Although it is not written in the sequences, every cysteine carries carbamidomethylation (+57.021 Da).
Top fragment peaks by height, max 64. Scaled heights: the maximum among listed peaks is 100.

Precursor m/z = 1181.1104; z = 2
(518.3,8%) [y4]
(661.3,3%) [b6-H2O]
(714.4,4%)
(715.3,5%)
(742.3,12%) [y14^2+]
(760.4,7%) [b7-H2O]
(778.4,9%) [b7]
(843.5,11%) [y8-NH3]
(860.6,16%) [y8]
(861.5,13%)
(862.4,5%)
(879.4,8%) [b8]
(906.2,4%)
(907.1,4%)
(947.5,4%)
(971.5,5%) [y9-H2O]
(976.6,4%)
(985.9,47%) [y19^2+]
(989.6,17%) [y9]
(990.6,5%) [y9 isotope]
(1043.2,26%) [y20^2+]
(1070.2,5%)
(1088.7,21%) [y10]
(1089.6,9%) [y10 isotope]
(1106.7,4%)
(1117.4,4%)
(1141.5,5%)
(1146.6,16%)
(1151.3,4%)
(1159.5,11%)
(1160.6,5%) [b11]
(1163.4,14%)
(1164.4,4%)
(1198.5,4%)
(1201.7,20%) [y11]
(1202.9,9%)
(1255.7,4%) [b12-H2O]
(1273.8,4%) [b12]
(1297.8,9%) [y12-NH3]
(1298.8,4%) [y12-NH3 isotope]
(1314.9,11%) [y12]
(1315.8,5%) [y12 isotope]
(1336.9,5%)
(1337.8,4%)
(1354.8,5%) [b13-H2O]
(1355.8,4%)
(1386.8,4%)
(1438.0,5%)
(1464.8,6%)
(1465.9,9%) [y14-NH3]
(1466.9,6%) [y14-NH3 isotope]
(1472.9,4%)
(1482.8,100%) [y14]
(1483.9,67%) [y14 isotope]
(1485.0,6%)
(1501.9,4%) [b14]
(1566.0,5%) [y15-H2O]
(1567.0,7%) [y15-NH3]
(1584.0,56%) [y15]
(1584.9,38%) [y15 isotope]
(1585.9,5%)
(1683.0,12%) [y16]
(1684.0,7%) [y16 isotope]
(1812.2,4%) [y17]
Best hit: FEDGTEVTPALLVESGVVKNEK (0.99)
Elemental formula: C104H169N25O37
Protein match: Large ribosomal subunit protein uL15 (rplO, A6QJ73)
Taxon: Staphylococcus aureus
Neutral mass: 2360.206 Da
Residues whose order the peaks leave open: F1-E2, G4-T5, P9-A10, S15-V18, K19-K22

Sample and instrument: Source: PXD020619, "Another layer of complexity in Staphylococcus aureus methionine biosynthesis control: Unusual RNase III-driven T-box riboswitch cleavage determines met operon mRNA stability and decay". Organism: Staphylococcus aureus subsp. aureus str. Newman. Recorded for this sample: strain: Newman; material: cells; medium: chemically defined medium without methionine; treatment: methionine addition after methionine deprivation; dose: 10 mM methionine; time: 240 min after methionine addition; method: Orbitrap Elite, label-free. The enzyme used for digestion was trypsin. Precursors were fragmented using CID. Fragment masses are of low resolution, good to about 0.5 m/z.